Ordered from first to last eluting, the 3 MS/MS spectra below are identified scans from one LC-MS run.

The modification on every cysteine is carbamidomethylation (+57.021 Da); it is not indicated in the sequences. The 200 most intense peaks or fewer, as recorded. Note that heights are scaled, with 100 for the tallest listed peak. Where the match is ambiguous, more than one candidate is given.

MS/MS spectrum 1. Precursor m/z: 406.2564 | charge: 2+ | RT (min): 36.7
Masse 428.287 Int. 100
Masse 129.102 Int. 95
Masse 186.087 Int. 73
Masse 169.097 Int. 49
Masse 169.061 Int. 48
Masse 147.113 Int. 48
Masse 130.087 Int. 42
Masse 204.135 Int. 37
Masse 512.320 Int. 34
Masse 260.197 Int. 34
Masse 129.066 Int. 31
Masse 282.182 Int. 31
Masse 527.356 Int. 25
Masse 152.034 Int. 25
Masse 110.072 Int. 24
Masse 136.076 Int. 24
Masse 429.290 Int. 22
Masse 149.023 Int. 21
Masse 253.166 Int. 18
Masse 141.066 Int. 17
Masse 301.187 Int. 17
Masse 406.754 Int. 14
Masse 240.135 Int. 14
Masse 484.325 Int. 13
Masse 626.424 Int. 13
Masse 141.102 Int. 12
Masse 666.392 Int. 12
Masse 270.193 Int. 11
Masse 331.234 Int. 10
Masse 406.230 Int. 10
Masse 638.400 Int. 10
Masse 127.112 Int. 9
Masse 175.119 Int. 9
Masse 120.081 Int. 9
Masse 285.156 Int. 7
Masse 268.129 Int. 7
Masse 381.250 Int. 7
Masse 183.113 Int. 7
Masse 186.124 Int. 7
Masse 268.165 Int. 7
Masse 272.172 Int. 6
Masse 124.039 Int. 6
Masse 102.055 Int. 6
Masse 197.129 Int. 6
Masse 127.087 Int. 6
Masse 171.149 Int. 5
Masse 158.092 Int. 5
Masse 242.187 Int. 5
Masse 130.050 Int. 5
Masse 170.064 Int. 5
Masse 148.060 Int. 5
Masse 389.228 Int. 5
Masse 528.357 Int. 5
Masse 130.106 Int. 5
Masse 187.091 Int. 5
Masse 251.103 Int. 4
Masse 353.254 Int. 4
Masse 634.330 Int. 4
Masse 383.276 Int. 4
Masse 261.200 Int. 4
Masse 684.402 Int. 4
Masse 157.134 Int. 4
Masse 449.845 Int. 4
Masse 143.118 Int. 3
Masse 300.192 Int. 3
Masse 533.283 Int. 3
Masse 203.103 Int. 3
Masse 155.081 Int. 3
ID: GQVVPALK
Confidence: 99%
Modified residues: none
Mass error: +2.3 ppm
Protein match: Carboxypeptidase N subunit 2 (CPN2, A0A9L0SFU2)
Measured neutral mass: 810.498 Da
Annotation: 428.287 = y4; 129.102 = y1-18; 186.087 = b2; 169.061 = b2-17; 147.113 = y1; 130.087 = y1-17; 260.197 = y2; 282.182 = int(PAL); 527.356 = y5; 429.290 = y4 13C; 626.424 = y6; 331.234 = y3; 285.156 = b3; 268.129 = b3-17; 381.250 = int(VPAL); 268.165 = int(VPA); 158.092 = a2; 242.187 = y2-18; 170.064 = b2-17 13C; 528.357 = y5 13C; 130.106 = y1-18 13C; 187.091 = b2 13C; 261.200 = y2 13C
Probably co-isolated: LRLEPGK, charge 2, m/z 406.75; its peaks: 204.135 = y2; 270.193 = b2; 301.187 = y3; 383.276 = b3; 512.320 = b4; 666.392 = b6

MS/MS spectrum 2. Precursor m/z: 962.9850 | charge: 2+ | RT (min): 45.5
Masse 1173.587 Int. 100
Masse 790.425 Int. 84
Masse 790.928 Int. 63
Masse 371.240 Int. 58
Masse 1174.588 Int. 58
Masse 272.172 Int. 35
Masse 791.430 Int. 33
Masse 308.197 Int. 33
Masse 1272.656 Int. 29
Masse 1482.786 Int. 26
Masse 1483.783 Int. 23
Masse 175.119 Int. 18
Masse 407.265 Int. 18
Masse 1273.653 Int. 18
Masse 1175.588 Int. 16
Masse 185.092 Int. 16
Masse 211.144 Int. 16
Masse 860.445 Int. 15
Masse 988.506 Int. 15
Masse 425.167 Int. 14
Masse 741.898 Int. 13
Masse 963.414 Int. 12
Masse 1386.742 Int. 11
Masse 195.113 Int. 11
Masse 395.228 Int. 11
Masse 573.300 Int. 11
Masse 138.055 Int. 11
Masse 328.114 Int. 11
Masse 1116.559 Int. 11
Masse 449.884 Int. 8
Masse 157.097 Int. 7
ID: EESPPLVGQQSTVSDVPR
Confidence: 99%
Modified residues: none
Mass error: +0.9 ppm
Protein match: Fibronectin (FN1, Q28377)
Measured neutral mass: 1923.955 Da
Annotation: 1173.587 = y11; 790.425 = y15(2+); 790.928 = y15(2+) 13C; 371.240 = y3; 1174.588 = y11 13C; 272.172 = y2; 791.430 = y15(2+) 13C2; 308.197 = int(PPL); 1272.656 = y12; 1482.786 = y14; 1483.783 = y14 13C; 175.119 = y1; 407.265 = int(PPLV); 1273.653 = y12 13C; 1175.588 = y11 13C2; 185.092 = int(SP); 211.144 = int(PL); 860.445 = y8; 988.506 = y9; 425.167 = b4-18; 741.898 = y14(2+); 195.113 = int(PP); 395.228 = int(SPPL); 573.300 = y5; 328.114 = b3-18; 1116.559 = y10; 157.097 = int(VG)

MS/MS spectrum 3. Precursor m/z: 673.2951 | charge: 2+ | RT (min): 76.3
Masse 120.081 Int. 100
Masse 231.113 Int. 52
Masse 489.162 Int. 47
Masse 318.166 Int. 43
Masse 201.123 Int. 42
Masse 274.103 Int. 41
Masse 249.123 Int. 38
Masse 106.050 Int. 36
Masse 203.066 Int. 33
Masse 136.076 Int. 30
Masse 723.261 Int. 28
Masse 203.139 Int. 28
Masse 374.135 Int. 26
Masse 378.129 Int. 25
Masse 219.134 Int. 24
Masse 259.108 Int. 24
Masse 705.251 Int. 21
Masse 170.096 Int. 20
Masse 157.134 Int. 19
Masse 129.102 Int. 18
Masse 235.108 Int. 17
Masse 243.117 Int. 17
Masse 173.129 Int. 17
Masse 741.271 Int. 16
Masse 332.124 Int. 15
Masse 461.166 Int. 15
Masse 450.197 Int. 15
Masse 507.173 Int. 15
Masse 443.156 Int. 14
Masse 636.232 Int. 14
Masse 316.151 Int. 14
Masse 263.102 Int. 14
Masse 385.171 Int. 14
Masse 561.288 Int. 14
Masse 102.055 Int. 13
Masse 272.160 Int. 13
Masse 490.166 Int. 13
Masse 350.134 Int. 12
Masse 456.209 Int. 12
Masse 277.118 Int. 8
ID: EFDDFSLSDALS
Confidence: 90%
Modified residues: none
Mass error: +2.6 ppm
Protein match: Thiol proteinase inhibitor (KNG1, A0A5F5PUE2)
Measured neutral mass: 1344.576 Da
Annotation: 120.081 = Imm-F; 489.162 = b4-18; 201.123 = y2-18; 274.103 = int(SDA); 249.123 = a2; 106.050 = y1; 203.066 = int(SD); 723.261 = b6-18; 374.135 = b3-18; 378.129 = int(FDD); 219.134 = y2; 259.108 = b2-18; 235.108 = int(FS); 741.271 = b6; 332.124 = int(DFS-18); 507.173 = b4; 636.232 = b5-18; 316.151 = int(LSD); 263.102 = int(FD); 102.055 = a1; 272.160 = y3-18; 490.166 = b4-18 13C; 350.134 = int(DFS); 277.118 = b2

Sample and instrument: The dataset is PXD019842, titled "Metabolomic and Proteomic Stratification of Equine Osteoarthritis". The origin of the sample is Equus caballus. Recorded for this sample: material: synovial fluid; extract: ProteoMiner depleted. Cleavage enzyme: trypsin. The instrument used was Q Exactive.